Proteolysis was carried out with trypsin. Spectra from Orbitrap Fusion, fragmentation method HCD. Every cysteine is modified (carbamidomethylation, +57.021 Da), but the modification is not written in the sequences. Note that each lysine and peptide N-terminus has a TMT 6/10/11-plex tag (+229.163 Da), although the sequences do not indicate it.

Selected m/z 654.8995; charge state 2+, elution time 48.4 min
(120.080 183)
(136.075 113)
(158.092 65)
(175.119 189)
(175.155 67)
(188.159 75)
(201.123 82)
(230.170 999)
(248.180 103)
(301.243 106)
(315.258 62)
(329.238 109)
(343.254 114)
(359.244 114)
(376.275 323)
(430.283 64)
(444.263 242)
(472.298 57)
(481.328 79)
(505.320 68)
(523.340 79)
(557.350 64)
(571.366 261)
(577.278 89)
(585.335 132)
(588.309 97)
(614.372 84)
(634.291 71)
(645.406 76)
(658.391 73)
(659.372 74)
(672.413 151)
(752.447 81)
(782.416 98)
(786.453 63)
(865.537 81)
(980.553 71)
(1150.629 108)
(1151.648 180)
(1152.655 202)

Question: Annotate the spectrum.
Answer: 376.275 [y1], 523.340 [y2], 752.447 [y4], 865.537 [y5], 980.553 [y6], 329.238 [b1], 444.263 [b2], 557.350 [b3], 658.391 [b4], 786.453 [b5], 359.244 [y1-17], 301.243 [a1], 120.080 [immonium F], 230.170 [cleaved tag]

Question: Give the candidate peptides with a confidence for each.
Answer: VDLTQFK 99%

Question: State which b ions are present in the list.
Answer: b1, b2, b3, b4 and b5.

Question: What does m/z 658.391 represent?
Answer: The signal at m/z 658.391 corresponds to b4, namely the first 4 residues (VDLT), charge 1+.

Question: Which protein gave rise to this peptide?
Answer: Ketohexokinase (KHK, P50053), residues 128 to 134.

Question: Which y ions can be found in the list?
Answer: y1, y2, y4, y5 and y6.